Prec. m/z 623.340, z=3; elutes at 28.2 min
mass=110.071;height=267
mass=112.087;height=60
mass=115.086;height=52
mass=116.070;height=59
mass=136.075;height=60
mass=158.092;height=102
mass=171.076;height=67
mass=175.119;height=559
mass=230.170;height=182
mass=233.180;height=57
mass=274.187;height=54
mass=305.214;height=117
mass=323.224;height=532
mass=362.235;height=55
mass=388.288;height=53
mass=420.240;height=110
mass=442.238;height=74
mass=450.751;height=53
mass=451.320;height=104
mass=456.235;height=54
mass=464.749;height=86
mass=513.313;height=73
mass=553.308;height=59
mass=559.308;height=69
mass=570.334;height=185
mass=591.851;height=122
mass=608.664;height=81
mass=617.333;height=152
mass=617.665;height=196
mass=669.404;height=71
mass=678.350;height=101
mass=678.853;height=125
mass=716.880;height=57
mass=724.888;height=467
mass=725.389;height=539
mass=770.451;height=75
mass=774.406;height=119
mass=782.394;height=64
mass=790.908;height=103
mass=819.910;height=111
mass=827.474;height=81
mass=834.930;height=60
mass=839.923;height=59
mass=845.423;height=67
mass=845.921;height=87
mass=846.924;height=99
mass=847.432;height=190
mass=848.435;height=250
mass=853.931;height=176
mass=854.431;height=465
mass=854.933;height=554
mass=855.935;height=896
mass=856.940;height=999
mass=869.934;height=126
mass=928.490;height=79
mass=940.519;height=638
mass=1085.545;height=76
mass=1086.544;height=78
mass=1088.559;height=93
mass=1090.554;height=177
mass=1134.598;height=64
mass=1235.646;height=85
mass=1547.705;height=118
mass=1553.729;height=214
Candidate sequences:
- [+304.2071]-DGRTGHP[+15.9949]GTVGPAGIR | 90%
Calculated mass: 1866.9985 Da | Intensity explained: 41% | Bonds covered: 11 of 15 | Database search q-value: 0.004 | Order not fixed by the main ion series: G2-R3, G5-H6, P12-G14
Fragment assignments:
175.119 → y1
513.313 → y5
570.334 → y6
669.404 → y7
770.451 → y8
827.474 → y9
940.519 → y10
1134.598 → y12
1235.646 → y13
724.888 → y15 2+
420.240 → b1
928.490 → b6
464.749 → b6 2+
678.350 → b11 2+
790.908 → b14 2+
158.092 → y1-NH3
553.308 → y6-NH3
774.406 → b5-NH3
456.235 → b6-NH3 2+
782.394 → b14-NH3 2+
617.333 → parent-H2O 3+
617.665 → parent-NH3 3+
110.071 → H immonium
112.087 → R-NH3 immonium
305.214 → intact tag
678.853 → b11 2+ 13C
725.389 → y15 2+ 13C

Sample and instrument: Sample from Homo sapiens. The peptides come from proteins digested with trypsin. Peptides were fragmented with HCD and the spectra were recorded on Orbitrap Exploris 480.